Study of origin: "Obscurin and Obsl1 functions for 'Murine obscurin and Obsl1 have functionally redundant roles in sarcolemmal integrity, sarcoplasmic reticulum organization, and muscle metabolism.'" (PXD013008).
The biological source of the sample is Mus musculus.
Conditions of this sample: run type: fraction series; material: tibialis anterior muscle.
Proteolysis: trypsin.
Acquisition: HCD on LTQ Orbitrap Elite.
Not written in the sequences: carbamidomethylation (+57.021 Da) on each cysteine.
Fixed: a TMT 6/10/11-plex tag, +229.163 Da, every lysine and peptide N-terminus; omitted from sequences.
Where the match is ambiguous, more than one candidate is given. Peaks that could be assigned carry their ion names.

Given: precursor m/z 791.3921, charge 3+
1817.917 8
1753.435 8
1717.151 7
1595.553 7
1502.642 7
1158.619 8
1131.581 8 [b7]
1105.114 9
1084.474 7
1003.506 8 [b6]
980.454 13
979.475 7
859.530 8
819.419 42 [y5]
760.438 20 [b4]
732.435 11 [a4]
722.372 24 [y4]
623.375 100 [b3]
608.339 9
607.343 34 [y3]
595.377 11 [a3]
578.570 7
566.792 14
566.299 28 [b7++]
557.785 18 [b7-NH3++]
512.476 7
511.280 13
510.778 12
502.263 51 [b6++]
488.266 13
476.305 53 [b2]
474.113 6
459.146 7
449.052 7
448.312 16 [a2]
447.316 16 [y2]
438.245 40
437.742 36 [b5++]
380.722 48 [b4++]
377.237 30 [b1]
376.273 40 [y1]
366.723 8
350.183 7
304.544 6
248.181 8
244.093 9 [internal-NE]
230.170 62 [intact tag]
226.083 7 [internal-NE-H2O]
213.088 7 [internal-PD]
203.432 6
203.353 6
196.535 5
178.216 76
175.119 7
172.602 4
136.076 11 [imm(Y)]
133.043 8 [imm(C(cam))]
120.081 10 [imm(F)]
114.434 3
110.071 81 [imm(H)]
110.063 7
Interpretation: FVFHNEQVYCPDCAK, probability 99%
Calculated monoisotopic mass: 2371.1495 Da; Mass error: +2.1 ppm; Explained intensity: 68%; Protein: Four and a half LIM domains protein 1 (Fhl1, P97447); Observed mass: 2371.154 Da; Order not fixed by the main ion series: V8-C10